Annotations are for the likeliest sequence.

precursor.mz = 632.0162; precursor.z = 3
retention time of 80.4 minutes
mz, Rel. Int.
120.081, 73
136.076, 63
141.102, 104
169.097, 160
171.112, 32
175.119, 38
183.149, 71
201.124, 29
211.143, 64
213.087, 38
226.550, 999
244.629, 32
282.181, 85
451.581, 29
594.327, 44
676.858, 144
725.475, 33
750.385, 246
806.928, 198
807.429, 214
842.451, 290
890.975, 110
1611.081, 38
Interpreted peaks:
* 175.119 = y1
* 676.858 = y12(2+)
* 750.385 = y13(2+)
* 806.928 = y14(2+)
* 842.451 = y15(2+)
* 890.975 = y16(2+)
* 211.143 = b2
* 282.181 = b3
* 183.149 = a2
* 141.102 = int. PA-CO
* 169.097 = int. PA
* 171.112 = int. GL
* 120.081 = immonium F
* 136.076 = immonium Y
* 807.429 = y14(2+) iso1
Sequence: IPALFNGLYGLRPSYGR
Chance of being right: 90%
Modified residues: none
Precursor mass error: +0.4 ppm
Protein match: Amidase domain-containing protein (FOMPIDRAFT_1045800, S8FTI5)
Protein positions: 233-249

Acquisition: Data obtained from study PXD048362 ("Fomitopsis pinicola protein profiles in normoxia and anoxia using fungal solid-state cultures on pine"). Biological source: Fomitopsis pinicola. The digesting enzyme was trypsin. Instrument used: Orbitrap Exploris 480.